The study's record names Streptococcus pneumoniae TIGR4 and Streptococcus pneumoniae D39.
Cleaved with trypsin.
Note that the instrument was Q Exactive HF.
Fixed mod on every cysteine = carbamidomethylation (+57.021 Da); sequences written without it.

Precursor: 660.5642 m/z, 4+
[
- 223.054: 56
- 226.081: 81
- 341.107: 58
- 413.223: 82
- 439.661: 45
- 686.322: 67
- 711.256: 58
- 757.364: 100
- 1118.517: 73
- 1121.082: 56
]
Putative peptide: ENDLLLITADHGNDPTYAGTDHTR - 0.60
Precursor neutral mass: 2638.228 Da
Interpreted peaks:
226.081 → b2-H2O+
341.107 → b3-H2O+
413.223 → y3+
686.322 → y6+
757.364 → y7+
1118.517 → y10+